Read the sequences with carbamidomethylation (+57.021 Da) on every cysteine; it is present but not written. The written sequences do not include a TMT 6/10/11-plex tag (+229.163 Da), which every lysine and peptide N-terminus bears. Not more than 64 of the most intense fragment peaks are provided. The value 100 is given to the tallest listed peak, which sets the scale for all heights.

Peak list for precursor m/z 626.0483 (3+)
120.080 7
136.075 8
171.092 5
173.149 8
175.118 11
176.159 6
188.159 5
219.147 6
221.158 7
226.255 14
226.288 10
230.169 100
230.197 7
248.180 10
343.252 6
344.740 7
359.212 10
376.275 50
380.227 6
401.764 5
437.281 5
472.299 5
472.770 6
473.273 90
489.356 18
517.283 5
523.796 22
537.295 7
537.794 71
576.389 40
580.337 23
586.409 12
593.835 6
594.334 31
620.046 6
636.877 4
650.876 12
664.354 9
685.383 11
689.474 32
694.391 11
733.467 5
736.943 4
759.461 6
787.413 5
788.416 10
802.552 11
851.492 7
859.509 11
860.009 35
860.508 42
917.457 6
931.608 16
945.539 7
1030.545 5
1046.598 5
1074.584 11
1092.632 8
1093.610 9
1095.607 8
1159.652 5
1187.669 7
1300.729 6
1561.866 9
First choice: EKNDEILSLK
Chance of being right: 0.99
Chemical formula: C75[13C]12H149N16[15N]3O25
Mass error: -2.9 ppm
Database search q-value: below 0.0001
Protein: Hyaluronan mediated motility receptor (HMMR, O75330)
Species: Homo sapiens
Ion assignments:
intact tag	230.169
b1	359.212
y1	376.275
b4^2	473.273
y2	489.356
b5^2	537.794
y3	576.389
b6^2	594.334
p-H2O^3	620.046
b7^2	650.876
b8-H2O^2	685.383
y4	689.474
b8^2	694.391
y9^2	759.461
y5	802.552
y6	931.608
b4	945.539
b5	1074.584
b6	1187.669

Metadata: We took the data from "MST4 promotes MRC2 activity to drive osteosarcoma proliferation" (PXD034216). Sampled organism(s): Homo sapiens. Experimental condition: strain: SaOS-2; material: osteosarcoma cells; tmt mix: MST4 overexpression and empty vector control, three replicates each. Digestion: trypsin. Spectra were recorded on Orbitrap Fusion using HCD fragmentation.